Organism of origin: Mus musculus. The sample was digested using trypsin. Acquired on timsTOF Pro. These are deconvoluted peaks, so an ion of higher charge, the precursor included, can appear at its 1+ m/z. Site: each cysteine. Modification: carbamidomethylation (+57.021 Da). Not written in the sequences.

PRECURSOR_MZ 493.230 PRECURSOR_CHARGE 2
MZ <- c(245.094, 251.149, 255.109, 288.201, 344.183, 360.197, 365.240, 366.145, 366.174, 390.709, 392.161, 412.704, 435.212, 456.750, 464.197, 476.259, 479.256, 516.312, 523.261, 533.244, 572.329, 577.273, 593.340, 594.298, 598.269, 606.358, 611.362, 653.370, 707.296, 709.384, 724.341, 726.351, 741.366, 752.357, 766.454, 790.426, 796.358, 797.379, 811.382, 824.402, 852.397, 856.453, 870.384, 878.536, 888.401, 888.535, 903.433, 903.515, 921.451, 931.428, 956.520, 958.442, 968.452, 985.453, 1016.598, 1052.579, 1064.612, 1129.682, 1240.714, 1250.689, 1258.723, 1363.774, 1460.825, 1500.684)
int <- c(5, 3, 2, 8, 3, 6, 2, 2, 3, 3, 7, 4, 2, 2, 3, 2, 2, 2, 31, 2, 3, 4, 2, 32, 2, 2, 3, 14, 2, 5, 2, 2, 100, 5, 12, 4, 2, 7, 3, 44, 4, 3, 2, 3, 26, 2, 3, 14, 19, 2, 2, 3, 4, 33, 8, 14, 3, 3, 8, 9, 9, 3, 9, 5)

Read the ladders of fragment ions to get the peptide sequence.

The precursor ion (m/z 493.230, charge 2+) has a neutral mass of 984.445 Da.

y ladder, starting at 19.018 for water plus a proton, read from the C-terminus:
y(n) 360.197: +341.179 = an unassigned stretch
y(n) 523.261: +163.064 = Y
y(n) 594.298: +71.037 = A
y(n) 741.366: +147.068 = F
y(n) 888.401: +147.035 = M(+15.99)
From the end of the y ladder to the whole peptide (MH+): 97.05 = P

b series, read from the N-terminus, beginning at a proton (1.007):
b2 245.094: +244.087 = a mass that would fit D + E, or M(+15.99) + P
b3 392.161: +147.067 = F

That gives PM[+15.9949]FAY[341.179]; these steps do not settle the rest.

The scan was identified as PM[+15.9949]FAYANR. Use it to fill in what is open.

341.179: ANR, 341.181 by calculation
Calculated mass 984.449 Da; observed 984.445 Da.

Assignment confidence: 99%
Interpreted peaks: {"b2": 245.094, "y3": 360.197, "int. M[+15.9949]FA": 366.145, "b3": 392.161, "y4": 523.261, "y5-17": 577.273, "y5": 594.298, "y6-17": 724.341, "y6": 741.366, "y7-64": 824.402, "y7": 888.401, "precursor": 985.453}